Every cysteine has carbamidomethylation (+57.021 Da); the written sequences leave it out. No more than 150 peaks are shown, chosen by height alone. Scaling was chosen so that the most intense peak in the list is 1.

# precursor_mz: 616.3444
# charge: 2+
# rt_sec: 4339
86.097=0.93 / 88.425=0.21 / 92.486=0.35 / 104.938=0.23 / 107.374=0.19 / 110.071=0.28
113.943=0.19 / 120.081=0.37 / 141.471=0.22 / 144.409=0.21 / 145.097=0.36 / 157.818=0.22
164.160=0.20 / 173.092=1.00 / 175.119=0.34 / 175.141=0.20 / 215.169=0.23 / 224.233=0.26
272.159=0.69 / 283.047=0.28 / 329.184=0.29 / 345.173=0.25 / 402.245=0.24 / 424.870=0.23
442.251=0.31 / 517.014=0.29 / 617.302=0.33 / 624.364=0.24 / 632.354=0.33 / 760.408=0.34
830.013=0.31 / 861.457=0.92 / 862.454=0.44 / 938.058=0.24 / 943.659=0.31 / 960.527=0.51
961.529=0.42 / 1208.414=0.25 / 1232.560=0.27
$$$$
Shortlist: {"TAVVTGAVMGIGR": "99%"}
Share of listed intensity explained: 50%
Backbone bonds with an ion: 7 of 12
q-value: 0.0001
Protein: 15-hydroxyprostaglandin dehydrogenase [NAD(+)] (zgc:56585, A0A671YDM0)
Organism: Sparus aurata
Neutral mass: 1230.674 Da
Ion assignments:
- y1, 175.119
- y4, 402.245
- y6, 632.354
- y8, 760.408
- y9, 861.457
- y10, 960.527
- b2, 173.092
- b3, 272.159
- a2, 145.097
- internal VTGA, 329.184
- Imm-L/I, 86.097
- y9 isotope, 862.454
- y10 isotope, 961.529

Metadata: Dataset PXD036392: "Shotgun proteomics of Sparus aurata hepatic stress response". Derived from Sparus aurata. The sample: material: liver; trial: overcrowding; time: 54 days. The protein sample was treated with trypsin for digestion. Spectra from Q Exactive.